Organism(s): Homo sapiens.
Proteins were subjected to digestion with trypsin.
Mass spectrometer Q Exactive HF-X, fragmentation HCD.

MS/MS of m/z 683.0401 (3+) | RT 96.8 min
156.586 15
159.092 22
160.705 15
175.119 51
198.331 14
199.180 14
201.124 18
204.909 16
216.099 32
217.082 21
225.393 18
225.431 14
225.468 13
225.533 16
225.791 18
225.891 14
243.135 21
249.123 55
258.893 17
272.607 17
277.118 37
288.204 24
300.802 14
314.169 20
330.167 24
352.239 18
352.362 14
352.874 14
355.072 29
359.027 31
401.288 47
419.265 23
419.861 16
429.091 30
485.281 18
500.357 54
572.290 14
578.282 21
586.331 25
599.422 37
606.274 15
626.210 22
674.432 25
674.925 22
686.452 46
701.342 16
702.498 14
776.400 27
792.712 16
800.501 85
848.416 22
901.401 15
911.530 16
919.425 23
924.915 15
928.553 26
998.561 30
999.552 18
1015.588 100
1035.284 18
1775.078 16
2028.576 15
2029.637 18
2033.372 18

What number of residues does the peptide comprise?
18 residues long.

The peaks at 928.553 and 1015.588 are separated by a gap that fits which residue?
The residue matching the gap of 87.035 is serine (S), residue mass 87.032.

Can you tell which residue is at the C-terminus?
Arginine (R).

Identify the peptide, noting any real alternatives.
FESEILEAISQNSVVIIR 99%

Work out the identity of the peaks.
175.119 y1
288.204 y2
401.288 y3
500.357 y4
599.422 y5
686.452 y6
800.501 y7
928.553 y8
1015.588 y9
277.118 b2
606.274 b5
848.416 b7
919.425 b8
911.530 y8-NH3
998.561 y9-NH3
701.342 b6-H2O
249.123 a2
578.282 a5
201.124 internal IS
216.099 internal SQ
217.082 internal ES
243.135 internal EI
314.169 internal LEA
330.167 internal SEI

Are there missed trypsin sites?
No missed sites.